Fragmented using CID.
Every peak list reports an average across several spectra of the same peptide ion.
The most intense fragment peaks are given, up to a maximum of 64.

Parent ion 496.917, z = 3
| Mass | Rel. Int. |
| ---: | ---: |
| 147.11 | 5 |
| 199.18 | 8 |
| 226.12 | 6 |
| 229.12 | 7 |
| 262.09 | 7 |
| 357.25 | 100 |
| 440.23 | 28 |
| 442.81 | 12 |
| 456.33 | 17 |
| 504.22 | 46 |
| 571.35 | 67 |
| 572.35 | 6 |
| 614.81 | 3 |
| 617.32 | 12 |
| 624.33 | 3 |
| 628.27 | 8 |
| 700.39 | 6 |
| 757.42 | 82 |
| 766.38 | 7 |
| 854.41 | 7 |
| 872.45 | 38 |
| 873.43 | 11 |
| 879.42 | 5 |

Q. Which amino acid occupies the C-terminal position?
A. Lysine, symbol K.

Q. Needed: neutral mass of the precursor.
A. 1487.729 Da, from (m/z − 1.00728) × 3.

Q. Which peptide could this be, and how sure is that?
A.
- NKGGM(+15.99)LDGEDVPLK, 99%

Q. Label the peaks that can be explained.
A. y1 (147.11), b2-NH3 (226.12), int. LD (229.12), int. GGM(+15.99) (262.09), y3 (357.25), b5-CH4SO (440.23), y4 (456.33), b5 (504.22), y5 (571.35), y12-H2O²⁺ (614.81), b6 (617.32), y6 (700.39), y7 (757.42), y8-H2O (854.41), y8 (872.45)

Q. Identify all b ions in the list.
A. b5 and b6.

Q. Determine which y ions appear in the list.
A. y1, y3, y4, y5, y6, y7 and y8.

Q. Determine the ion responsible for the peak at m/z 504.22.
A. Peak m/z 504.22 -> b5: the first 5 residues (NKGGM), charge 1+.